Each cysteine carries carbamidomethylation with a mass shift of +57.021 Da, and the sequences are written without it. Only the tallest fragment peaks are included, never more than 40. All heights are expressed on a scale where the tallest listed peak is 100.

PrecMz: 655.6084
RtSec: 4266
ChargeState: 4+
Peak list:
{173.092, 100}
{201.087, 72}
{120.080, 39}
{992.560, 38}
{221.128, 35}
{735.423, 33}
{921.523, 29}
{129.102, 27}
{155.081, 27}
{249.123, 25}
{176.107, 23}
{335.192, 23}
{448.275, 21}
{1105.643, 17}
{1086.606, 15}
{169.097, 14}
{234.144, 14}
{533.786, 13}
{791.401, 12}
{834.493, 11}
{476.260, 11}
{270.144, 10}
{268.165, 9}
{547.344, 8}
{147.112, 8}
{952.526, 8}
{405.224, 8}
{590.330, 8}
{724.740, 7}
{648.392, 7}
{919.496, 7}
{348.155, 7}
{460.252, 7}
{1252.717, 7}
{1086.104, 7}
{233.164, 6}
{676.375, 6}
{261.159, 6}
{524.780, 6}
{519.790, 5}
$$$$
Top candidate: AEFTPAVHASLDKFLASVSTVLTSK
Estimated confidence: 99%
PTMs: none
Theoretical neutral mass: 2618.3956 Da
Precursor mass error: +3.4 ppm
Matched intensity: 84%
From protein: Hemoglobin subunit alpha (HBA1, P69905)
Species: Homo sapiens
Peak annotations: 147.11 is y1, 234.14 is y2, 335.19 is y3, 448.28 is y4, 547.34 is y5, 648.39 is y6, 735.42 is y7, 834.49 is y8, 921.52 is y9, 992.56 is y10, 1105.64 is y11, 1252.72 is y12, 952.53 is y18(2+), 1086.10 is y21(2+), 201.09 is b2, 348.16 is b3, 129.10 is y1-H2O, 173.09 is a2, 169.10 is internal PA, 221.13 is internal FT-CO, 233.16 is internal FL-CO, 249.12 is internal FT, 261.16 is internal FL, 268.17 is internal PAV, 270.14 is internal TPA, 405.22 is internal PAVH, 476.26 is internal PAVHA, 120.08 is immonium F, 1086.61 is y21(2+) 13C

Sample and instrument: The sample is from Homo sapiens. Conditions of this sample: clinical group: histologically normal; time: fetal; material: heart; extract: basic reversed-phase peptide fractionation; method: basic reversed-phase fractionation, LTQ Orbitrap Elite; fraction: 02. Fragmentation was carried out by HCD.